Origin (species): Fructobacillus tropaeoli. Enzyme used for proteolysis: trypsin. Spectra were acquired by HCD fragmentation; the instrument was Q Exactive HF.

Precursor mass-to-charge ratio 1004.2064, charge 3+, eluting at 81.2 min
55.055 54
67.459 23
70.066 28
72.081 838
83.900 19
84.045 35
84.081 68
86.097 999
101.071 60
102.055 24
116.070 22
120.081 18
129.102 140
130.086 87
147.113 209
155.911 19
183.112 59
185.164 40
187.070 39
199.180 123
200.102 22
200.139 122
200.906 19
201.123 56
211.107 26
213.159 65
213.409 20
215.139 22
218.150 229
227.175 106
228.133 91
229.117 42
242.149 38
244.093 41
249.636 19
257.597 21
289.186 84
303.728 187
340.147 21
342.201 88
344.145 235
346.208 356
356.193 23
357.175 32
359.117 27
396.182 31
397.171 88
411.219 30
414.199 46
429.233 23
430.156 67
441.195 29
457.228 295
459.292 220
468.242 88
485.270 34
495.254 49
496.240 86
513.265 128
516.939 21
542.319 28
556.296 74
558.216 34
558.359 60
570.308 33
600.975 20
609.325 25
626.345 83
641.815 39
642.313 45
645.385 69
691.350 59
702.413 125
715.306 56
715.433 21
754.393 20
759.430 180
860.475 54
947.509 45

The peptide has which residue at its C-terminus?
Lysine, K.

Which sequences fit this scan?
QVEGVIQADDQVVLIDDLISTGGSVLGAAK
Probability correct: 0.99

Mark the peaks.
147.11: y_1, 218.15: y_2, 289.19: y_3, 346.21: y_4, 459.29: y_5, 558.36: y_6, 645.39: y_7, 702.41: y_8, 759.43: y_9, 860.48: y_10, 947.51: y_11, 228.13: b_2, 357.18: b_3, 414.20: b_4, 513.27: b_5, 626.35: b_6, 129.10: y_1-H2O, 130.09: y_1-NH3, 201.12: y_2-NH3, 211.11: b_2-NH3, 340.15: b_3-NH3, 396.18: b_4-H2O, 397.17: b_4-NH3, 495.25: b_5-H2O, 496.24: b_5-NH3, 609.33: b_6-NH3, 101.07: a_1, 200.14: a_2, 485.27: a_5, 185.16: int VI-CO, 187.07: int EG, 199.18: int LI-CO, 200.10: int QA, 213.16: int VI, 227.18: int LI, 229.12: int VE, 242.15: int IQ, 244.09: int DQ, 342.20: int LID, 344.15: int IDD, 359.12: int DDQ, 429.23: int DLIS, 430.16: int QADD, 457.23: int LIDD, 72.08: V immonium, 84.05: E-H2O immonium, 84.08: K-NH3 immonium, 86.10: L/I immonium, 102.06: E immonium

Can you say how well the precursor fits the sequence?
The error is +3.4 ppm, given a calculated m/z of 1004.2029.

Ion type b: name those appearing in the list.
b2, b3, b4, b5 and b6.